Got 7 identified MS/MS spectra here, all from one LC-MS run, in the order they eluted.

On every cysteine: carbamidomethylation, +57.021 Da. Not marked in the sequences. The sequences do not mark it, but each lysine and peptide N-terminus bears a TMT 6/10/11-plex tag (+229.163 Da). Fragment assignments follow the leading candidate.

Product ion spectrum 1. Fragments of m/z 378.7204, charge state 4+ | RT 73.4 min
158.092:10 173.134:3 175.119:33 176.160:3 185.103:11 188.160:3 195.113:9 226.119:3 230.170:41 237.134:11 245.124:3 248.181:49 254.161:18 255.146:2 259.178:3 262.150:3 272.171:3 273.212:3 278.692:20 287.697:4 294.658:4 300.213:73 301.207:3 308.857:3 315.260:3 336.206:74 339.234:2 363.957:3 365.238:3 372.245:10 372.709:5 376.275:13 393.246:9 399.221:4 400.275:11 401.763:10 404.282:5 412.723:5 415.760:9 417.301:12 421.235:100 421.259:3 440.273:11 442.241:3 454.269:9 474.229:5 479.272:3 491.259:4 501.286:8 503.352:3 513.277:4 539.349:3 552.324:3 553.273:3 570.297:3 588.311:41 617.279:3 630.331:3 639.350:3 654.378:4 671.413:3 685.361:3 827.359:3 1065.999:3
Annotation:
| m/z | ion |
|---|---|
| 175.119 | y1 |
| 262.150 | y2 |
| 491.259 | y4 |
| 588.311 | y5 |
| 294.658 | y5++ |
| 372.709 | y6++ |
| 421.235 | y7++ |
| 400.275 | b2 |
| 278.692 | b3++ |
| 336.206 | b4++ |
| 308.857 | b6+++ |
| 158.092 | y1-NH3 |
| 245.124 | y2-NH3 |
| 474.229 | y4-NH3 |
| 570.297 | y5-H2O |
| 412.723 | y7-NH3++ |
| 539.349 | b3-NH3 |
| 654.378 | b4-NH3 |
| 454.269 | b6-NH3++ |
| 315.260 | a1 |
| 226.119 | int PQ |
| 254.161 | int PR |
| 479.272 | int PRPQ |
| 230.170 | intact tag |
Peptide call: LGRDPRPQTSR
ID confidence: very strong
Precursor neutral mass: 1510.852 Da

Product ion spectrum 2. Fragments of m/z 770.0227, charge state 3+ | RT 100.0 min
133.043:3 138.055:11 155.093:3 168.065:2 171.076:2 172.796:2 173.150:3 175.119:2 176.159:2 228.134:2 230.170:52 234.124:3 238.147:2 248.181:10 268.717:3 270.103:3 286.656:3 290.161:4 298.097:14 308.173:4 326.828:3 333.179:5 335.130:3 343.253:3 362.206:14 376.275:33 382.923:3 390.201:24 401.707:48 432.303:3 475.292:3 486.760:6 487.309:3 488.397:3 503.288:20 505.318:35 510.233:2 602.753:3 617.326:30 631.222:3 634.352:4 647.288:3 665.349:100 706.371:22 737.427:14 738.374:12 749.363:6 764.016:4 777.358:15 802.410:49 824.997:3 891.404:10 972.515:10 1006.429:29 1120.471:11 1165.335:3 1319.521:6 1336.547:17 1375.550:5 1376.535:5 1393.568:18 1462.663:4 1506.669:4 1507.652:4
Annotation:
| m/z | ion |
|---|---|
| 376.275 | y1 |
| 505.318 | y2 |
| 665.349 | y3 |
| 333.179 | y3++ |
| 802.410 | y4 |
| 401.707 | y4++ |
| 972.515 | y6 |
| 486.760 | y6++ |
| 390.201 | b1 |
| 503.288 | b2 |
| 617.326 | b3 |
| 777.358 | b4 |
| 891.404 | b5 |
| 1006.429 | b6 |
| 1120.471 | b7 |
| 1336.547 | b9 |
| 1393.568 | b10 |
| 487.309 | y2-H2O |
| 1319.521 | b9-NH3 |
| 1375.550 | b10-H2O |
| 1376.535 | b10-NH3 |
| 362.206 | a1 |
| 475.292 | a2 |
| 749.363 | a4 |
| 764.016 | precursor-H2O+++ |
| 228.134 | int LN |
| 270.103 | int HC-CO |
| 298.097 | int HC |
| 308.173 | int GIH |
| 133.043 | Imm-C(cam) |
| 230.170 | intact tag |
Peptide call: CLNCNDNTDGIHCEK
ID confidence: very strong
Precursor neutral mass: 2307.046 Da

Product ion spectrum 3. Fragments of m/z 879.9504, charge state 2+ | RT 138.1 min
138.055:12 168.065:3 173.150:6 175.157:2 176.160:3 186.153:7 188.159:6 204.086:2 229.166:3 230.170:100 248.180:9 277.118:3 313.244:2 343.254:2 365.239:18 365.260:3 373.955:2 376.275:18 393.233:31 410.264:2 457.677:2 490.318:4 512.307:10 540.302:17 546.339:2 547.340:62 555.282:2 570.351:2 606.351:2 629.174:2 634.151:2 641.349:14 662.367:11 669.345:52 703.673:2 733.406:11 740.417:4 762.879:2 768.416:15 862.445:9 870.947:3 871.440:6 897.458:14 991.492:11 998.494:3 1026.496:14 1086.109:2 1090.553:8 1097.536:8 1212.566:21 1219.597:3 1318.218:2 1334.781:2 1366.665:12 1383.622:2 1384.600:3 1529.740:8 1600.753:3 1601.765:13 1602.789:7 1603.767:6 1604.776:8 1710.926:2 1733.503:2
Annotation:
| m/z | ion |
|---|---|
| 376.275 | y1 |
| 490.318 | y2 |
| 547.340 | y3 |
| 662.367 | y4 |
| 733.406 | y5 |
| 862.445 | y6 |
| 991.492 | y7 |
| 1090.553 | y8 |
| 1219.597 | y9 |
| 1366.665 | y10 |
| 393.233 | b1 |
| 540.302 | b2 |
| 669.345 | b3 |
| 768.416 | b4 |
| 897.458 | b5 |
| 1026.496 | b6 |
| 1097.536 | b7 |
| 1212.566 | b8 |
| 1383.622 | b10 |
| 365.239 | a1 |
| 512.307 | a2 |
| 641.349 | a3 |
| 740.417 | a4 |
| 870.947 | precursor-H2O++ |
| 871.440 | precursor-NH3++ |
| 277.118 | int FE |
| 230.170 | intact tag |
Peptide call: YFEVEEADGNK
ID confidence: very strong
Precursor neutral mass: 1757.886 Da

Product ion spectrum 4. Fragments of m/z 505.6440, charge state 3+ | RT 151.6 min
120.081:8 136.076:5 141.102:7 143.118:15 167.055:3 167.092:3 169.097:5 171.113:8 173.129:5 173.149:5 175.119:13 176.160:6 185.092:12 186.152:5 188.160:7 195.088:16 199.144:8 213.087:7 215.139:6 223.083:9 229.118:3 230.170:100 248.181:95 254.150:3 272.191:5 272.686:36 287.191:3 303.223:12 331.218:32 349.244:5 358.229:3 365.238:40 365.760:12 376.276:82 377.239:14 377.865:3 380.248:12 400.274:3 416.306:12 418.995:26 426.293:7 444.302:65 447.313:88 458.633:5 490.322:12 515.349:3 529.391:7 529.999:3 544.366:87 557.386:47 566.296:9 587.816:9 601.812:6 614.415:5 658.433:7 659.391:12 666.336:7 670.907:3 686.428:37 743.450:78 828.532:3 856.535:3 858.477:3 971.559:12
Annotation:
| m/z | ion |
|---|---|
| 376.276 | y1 |
| 447.313 | y2 |
| 544.366 | y3 |
| 272.686 | y3++ |
| 659.391 | y4 |
| 331.218 | b1 |
| 444.302 | b2 |
| 557.386 | b3 |
| 686.428 | b4 |
| 743.450 | b5 |
| 856.535 | b6 |
| 971.559 | b7 |
| 426.293 | b2-H2O |
| 303.223 | a1 |
| 416.306 | a2 |
| 529.391 | a3 |
| 658.433 | a4 |
| 141.102 | int PA-CO |
| 143.118 | int GI-CO |
| 169.097 | int PA |
| 171.113 | int GI |
| 185.092 | int DP-CO |
| 213.087 | int DP |
| 229.118 | int ID |
| 230.170 | intact tag |
Peptide call: TILEGIDPAK
ID confidence: very strong
Precursor neutral mass: 1513.910 Da

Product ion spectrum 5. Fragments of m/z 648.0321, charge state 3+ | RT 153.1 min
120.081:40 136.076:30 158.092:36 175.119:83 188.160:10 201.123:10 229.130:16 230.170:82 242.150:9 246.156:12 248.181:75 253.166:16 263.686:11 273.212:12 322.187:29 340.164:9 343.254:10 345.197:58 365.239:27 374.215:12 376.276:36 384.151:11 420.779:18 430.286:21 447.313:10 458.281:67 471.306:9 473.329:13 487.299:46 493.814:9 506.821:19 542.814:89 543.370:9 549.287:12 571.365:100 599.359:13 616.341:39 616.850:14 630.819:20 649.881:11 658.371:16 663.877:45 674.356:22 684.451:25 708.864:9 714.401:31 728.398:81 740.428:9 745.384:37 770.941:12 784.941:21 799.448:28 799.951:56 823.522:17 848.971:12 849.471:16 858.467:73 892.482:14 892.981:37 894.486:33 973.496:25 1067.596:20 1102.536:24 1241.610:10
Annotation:
| m/z | ion |
|---|---|
| 175.119 | y1 |
| 246.156 | y2 |
| 374.215 | y3 |
| 487.299 | y4 |
| 616.341 | y5 |
| 745.384 | y6 |
| 858.467 | y7 |
| 973.496 | y8 |
| 1102.536 | y9 |
| 799.448 | y13++ |
| 345.197 | b1 |
| 458.281 | b2 |
| 571.365 | b3 |
| 684.451 | b4 |
| 420.779 | b5++ |
| 542.814 | b7++ |
| 599.359 | b8++ |
| 663.877 | b9++ |
| 728.398 | b10++ |
| 784.941 | b11++ |
| 848.971 | b12++ |
| 158.092 | y1-NH3 |
| 229.130 | y2-NH3 |
| 1241.610 | y10-NH3 |
| 823.522 | b5-NH3 |
| 1067.596 | b7-NH3 |
| 430.286 | a2 |
| 543.370 | a3 |
| 242.150 | int LQ |
| 230.170 | intact tag |
| 849.471 | b12++ iso1 |
Peptide call: DIILREDLEELQAR
ID confidence: very strong
Precursor neutral mass: 1941.074 Da

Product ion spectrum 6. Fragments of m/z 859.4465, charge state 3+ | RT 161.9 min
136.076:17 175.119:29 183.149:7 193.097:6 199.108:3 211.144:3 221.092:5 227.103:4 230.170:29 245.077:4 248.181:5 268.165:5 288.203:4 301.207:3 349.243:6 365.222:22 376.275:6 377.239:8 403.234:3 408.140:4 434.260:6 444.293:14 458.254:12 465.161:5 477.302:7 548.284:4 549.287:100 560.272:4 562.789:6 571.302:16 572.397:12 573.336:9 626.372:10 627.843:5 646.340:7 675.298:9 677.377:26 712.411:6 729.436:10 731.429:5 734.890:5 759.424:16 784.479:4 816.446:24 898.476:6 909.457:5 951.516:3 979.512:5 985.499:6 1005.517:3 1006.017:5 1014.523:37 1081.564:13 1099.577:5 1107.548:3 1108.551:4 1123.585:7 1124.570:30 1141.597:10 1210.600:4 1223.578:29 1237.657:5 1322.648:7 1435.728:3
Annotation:
| m/z | ion |
|---|---|
| 175.119 | y1 |
| 288.203 | y2 |
| 444.293 | y4 |
| 573.336 | y5 |
| 729.436 | y6 |
| 365.222 | y6++ |
| 458.254 | y8++ |
| 1141.597 | y10 |
| 571.302 | y10++ |
| 627.843 | y11++ |
| 677.377 | y12++ |
| 734.890 | y13++ |
| 909.457 | y16++ |
| 1014.523 | y18++ |
| 377.239 | b1 |
| 434.260 | b2 |
| 549.287 | b3 |
| 646.340 | b4 |
| 759.424 | b5 |
| 816.446 | b6 |
| 979.512 | b7 |
| 1108.551 | b8 |
| 1223.578 | b9 |
| 1322.648 | b10 |
| 1435.728 | b11 |
| 712.411 | y6-NH3 |
| 898.476 | y8-NH3 |
| 1123.585 | y10-H2O |
| 1124.570 | y10-NH3 |
| 562.789 | y10-NH3++ |
| 1237.657 | y11-NH3 |
| 1005.517 | y18-H2O++ |
| 1006.017 | y18-NH3++ |
| 349.243 | a1 |
| 731.429 | a5 |
| 951.516 | a7 |
| 183.149 | int PL-CO |
| 193.097 | int GY-CO |
| 199.108 | int PE-CO |
| 211.144 | int PL |
| 221.092 | int GY |
| 227.103 | int PE |
| 245.077 | int ED |
| 268.165 | int PLG |
| 408.140 | int YED |
| 465.161 | int GYED |
| 560.272 | int PLGYE |
| 675.298 | int PLGYED |
| 136.076 | Imm-Y |
| 230.170 | intact tag |
Peptide call: FGDPLGYEDVIPEADREGVIR
ID confidence: very strong
Precursor neutral mass: 2575.318 Da

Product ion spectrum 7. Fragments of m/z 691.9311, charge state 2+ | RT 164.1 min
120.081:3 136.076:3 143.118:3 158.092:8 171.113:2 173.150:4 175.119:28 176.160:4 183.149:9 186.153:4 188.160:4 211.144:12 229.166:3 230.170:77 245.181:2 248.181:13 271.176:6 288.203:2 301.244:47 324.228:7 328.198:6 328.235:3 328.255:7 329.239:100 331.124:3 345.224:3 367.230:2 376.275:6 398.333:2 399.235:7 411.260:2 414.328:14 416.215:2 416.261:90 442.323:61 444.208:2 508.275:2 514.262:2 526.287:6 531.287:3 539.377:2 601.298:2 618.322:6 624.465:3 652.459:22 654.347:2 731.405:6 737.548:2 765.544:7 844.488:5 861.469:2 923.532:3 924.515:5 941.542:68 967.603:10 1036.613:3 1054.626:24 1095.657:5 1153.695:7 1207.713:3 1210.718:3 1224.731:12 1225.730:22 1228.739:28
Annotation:
| m/z | ion |
|---|---|
| 175.119 | y1 |
| 288.203 | y2 |
| 345.224 | y3 |
| 416.261 | y4 |
| 531.287 | y5 |
| 618.322 | y6 |
| 731.405 | y7 |
| 844.488 | y8 |
| 941.542 | y9 |
| 1054.626 | y10 |
| 329.239 | b1 |
| 442.323 | b2 |
| 539.377 | b3 |
| 652.459 | b4 |
| 765.544 | b5 |
| 967.603 | b7 |
| 1095.657 | b9 |
| 158.092 | y1-NH3 |
| 271.176 | y2-NH3 |
| 328.198 | y3-NH3 |
| 399.235 | y4-NH3 |
| 514.262 | y5-NH3 |
| 601.298 | y6-NH3 |
| 923.532 | y9-H2O |
| 924.515 | y9-NH3 |
| 1036.613 | y10-H2O |
| 301.244 | a1 |
| 414.328 | a2 |
| 624.465 | a4 |
| 737.548 | a5 |
| 143.118 | int GL-CO |
| 171.113 | int GL |
| 183.149 | int IP-CO |
| 211.144 | int IP |
| 324.228 | int IPL |
| 331.124 | int SDAG |
| 411.260 | int PLIS |
| 526.287 | int PLISD |
| 230.170 | intact tag |
Peptide call: VIPLISDAGLR
ID confidence: very strong
Precursor neutral mass: 1381.848 Da

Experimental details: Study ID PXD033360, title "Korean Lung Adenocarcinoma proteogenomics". In terms of species, the sample is from Homo sapiens. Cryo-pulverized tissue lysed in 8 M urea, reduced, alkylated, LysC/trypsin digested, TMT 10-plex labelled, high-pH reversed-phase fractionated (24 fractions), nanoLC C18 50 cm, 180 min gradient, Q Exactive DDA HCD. Sample details: material: lung tissue; clinical group: never-smoker lung adenocarcinoma without EGFR or ALK alteration; extract: tryptic peptides, high-pH reversed-phase fraction, global proteome; fraction: 23. Proteins were digested with trypsin. Which instrument and fragmentation? Q Exactive and HCD.